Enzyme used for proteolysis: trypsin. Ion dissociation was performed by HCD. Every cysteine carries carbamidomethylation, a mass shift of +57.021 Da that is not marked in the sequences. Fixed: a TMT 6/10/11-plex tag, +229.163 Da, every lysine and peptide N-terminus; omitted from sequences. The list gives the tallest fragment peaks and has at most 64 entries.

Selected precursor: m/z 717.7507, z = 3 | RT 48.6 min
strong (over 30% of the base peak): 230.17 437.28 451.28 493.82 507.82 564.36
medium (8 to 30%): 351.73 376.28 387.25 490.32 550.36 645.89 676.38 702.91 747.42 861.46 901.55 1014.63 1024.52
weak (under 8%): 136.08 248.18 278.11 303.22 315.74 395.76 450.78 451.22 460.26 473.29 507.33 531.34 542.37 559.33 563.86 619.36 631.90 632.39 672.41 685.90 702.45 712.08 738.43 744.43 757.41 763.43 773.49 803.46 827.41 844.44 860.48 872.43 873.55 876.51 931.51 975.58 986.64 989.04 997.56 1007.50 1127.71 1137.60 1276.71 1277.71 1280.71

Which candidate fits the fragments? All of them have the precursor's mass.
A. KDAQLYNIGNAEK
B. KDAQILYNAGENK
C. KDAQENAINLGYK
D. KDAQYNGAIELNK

KDAQILYNAGENK, choice B. Matches among the b and y ions: 12 for A, 21 for B, 7 for C and 8 for D.

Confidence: 99%
Labelled peaks: 376.28 is y1, 490.32 is y2, 619.36 is y3, 676.38 is y4, 747.42 is y5, 861.46 is y6, 1024.52 is y7, 1137.60 is y8, 702.45 is b2, 351.73 is b2^2, 773.49 is b3, 387.25 is b3^2, 901.55 is b4, 451.28 is b4^2, 1014.63 is b5, 507.82 is b5^2, 1127.71 is b6, 564.36 is b6^2, 645.89 is b7^2, 702.91 is b8^2, 738.43 is b9^2, 473.29 is y2-NH3, 844.44 is y6-NH3, 1007.50 is y7-NH3, 873.55 is a4, 986.64 is a5, 712.08 is precursor-NH3^3, 278.11 is internal YN, 136.08 is immonium Y, 230.17 is whole tag